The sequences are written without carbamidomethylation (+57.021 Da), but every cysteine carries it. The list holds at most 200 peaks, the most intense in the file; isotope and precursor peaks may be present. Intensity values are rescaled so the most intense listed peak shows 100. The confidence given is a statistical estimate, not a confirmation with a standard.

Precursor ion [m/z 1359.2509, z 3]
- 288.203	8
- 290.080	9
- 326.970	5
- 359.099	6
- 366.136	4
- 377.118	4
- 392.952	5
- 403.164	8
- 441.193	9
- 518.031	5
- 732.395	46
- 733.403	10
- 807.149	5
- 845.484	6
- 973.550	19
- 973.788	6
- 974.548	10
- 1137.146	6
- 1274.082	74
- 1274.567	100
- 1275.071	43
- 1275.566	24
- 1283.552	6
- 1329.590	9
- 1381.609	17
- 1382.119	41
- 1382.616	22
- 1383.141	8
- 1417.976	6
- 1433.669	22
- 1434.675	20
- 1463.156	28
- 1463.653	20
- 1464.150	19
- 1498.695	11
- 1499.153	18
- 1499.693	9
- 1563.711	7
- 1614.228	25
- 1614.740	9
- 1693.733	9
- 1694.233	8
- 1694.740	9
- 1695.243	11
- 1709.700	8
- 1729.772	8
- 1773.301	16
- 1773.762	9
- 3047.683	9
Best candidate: LECESACTEAYSQPDEQYACHLGCQDQLPFAELR
Chance of being right: 0.90
Formula: C170H255N47O62S4; Calculated mass: 4074.7129 Da; Mass error: +4.4 ppm; Backbone bonds with an ion: 11 of 33; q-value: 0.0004
Annotation: {"288.203": "y(2)", "732.395": "y(6)", "845.484": "y(7)", "973.550": "y(8)", "1433.669": "y(12)", "1274.082": "y(21)^2", "1381.609": "y(23)^2", "1463.156": "y(24)^2", "1498.695": "y(25)^2", "1693.733": "y(28)^2", "403.164": "b(3)", "1329.590": "y(22)-NH3^2", "290.080": "internal EC", "733.403": "y(6) 13C", "974.548": "y(8) 13C", "1382.119": "y(23)^2 13C", "1382.616": "y(23)^2 13C2", "1434.675": "y(12) 13C", "1463.653": "y(24)^2 13C", "1464.150": "y(24)^2 13C2", "1694.233": "y(28)^2 13C", "1694.740": "y(28)^2 13C2", "1695.243": "y(28)^2 13C3"}

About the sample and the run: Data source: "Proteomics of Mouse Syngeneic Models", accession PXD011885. Sample source (organism): Mus musculus. Lysis in 100 mM sodium carbonate; 20,000 g pellet as membrane fraction solubilised in RIPA; FASP digestion with trypsin/LysC; nano-LC C18 EASY-Spray column on Q Exactive, label-free (LFQ). Sample details: strain: LLCsr; tumor type: lung cancer; extract: membrane-enriched fraction. The proteins had been digested by trypsin. Mass spectrometer Q Exactive, fragmentation HCD.